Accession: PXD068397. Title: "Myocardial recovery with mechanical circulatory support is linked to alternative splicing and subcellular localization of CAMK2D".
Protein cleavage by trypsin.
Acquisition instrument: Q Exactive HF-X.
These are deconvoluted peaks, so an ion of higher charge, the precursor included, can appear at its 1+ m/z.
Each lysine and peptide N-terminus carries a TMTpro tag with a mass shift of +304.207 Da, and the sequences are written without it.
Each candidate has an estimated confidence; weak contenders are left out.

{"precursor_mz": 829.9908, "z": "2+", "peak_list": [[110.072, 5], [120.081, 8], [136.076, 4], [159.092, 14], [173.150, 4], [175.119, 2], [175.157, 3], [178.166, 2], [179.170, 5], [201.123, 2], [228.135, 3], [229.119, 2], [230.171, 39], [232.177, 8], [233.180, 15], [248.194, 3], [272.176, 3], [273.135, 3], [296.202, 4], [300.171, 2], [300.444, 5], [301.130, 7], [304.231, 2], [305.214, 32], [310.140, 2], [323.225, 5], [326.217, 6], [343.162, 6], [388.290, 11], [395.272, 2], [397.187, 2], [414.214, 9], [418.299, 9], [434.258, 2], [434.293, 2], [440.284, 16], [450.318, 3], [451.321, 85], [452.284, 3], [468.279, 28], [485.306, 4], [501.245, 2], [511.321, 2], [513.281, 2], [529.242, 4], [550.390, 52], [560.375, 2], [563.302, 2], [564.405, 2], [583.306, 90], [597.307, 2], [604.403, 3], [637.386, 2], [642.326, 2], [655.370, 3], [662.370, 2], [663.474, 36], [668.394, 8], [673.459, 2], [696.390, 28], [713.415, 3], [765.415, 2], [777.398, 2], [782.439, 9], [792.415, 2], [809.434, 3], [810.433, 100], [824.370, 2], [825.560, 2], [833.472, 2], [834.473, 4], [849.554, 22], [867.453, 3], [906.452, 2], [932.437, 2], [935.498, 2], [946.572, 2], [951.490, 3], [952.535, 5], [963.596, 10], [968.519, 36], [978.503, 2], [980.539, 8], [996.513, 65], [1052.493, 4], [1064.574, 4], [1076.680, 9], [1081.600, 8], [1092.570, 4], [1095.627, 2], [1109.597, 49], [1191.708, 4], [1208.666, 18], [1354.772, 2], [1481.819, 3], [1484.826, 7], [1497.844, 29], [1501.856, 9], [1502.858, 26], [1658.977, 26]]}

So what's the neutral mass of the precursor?
Evaluating 2 × (m/z − 1.00728) gives 1657.967 Da.

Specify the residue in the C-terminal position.
Lysine, written K.

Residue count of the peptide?
The peptide has 8 residues.

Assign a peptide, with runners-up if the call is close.
YDLNWLVK
Chance of being right: 0.99

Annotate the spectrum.
* 451.321 = y1
* 550.390 = y2
* 663.474 = y3
* 849.554 = y4
* 963.596 = y5
* 1076.680 = y6
* 1191.708 = y7
* 468.279 = b1
* 583.306 = b2
* 696.390 = b3
* 810.433 = b4
* 996.513 = b5
* 1109.597 = b6
* 1208.666 = b7
* 434.293 = y1-NH3
* 946.572 = y5-NH3
* 978.503 = b5-H2O
* 1092.570 = b6-NH3
* 440.284 = a1
* 668.394 = a3
* 782.439 = a4
* 968.519 = a5
* 1081.600 = a6
* 1658.977 = p
* 201.123 = internal-DL-CO
* 228.135 = internal-LN
* 229.119 = internal-DL
* 272.176 = internal-WL-CO
* 273.135 = internal-NW-CO
* 300.171 = internal-WL
* 301.130 = internal-NW
* 343.162 = internal-DLN
* 414.214 = internal-LNW
* 513.281 = internal-NWLV
* 529.242 = internal-DLNW
* 136.076 = imm Y
* 159.092 = imm W
* 305.214 = tag ion

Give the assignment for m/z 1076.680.
m/z 1076.680 is labelled y6, which refers to the last 6 residues (LNWLVK), charge 1+.